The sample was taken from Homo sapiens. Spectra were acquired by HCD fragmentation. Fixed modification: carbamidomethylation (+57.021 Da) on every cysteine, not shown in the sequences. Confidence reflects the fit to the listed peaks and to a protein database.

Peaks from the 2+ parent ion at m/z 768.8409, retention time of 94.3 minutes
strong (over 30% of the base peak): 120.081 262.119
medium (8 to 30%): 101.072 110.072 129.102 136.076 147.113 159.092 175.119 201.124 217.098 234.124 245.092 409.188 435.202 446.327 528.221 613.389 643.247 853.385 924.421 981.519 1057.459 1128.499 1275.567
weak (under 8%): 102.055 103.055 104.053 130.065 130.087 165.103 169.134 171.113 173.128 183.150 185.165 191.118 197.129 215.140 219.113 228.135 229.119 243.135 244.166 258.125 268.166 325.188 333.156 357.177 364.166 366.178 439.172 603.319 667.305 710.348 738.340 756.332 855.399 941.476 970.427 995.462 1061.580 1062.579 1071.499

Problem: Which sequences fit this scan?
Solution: FNFASDVLDHWAD (prob. 99%)

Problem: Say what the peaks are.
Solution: 528.221 -> y4 | 643.247 -> y5 | 756.332 -> y6 | 855.399 -> y7 | 970.427 -> y8 | 1057.459 -> y9 | 1128.499 -> y10 | 1275.567 -> y11 | 262.119 -> b2 | 409.188 -> b3 | 245.092 -> b2-NH3 | 234.124 -> a2 | 191.118 -> int FA-CO | 201.124 -> int LD-CO | 219.113 -> int FA | 229.119 -> int LD | 258.125 -> int WA | 333.156 -> int NFA | 366.178 -> int LDH | 439.172 -> int DHW | 110.072 -> immonium H | 120.081 -> immonium F | 159.092 -> immonium W

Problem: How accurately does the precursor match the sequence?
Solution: The calculated value is m/z 768.8413, and the resulting error is -0.6 ppm.

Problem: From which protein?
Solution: Acyl-coenzyme A synthetase ACSM2A, mitochondrial (ACSM2A, Q08AH3), residues 44 to 56; number of other genes with the same peptide: 1.

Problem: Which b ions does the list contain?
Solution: b2 and b3.

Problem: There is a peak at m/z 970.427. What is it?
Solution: Identity of m/z 970.427: y8 - the last 8 residues (DVLDHWAD), charge 1+.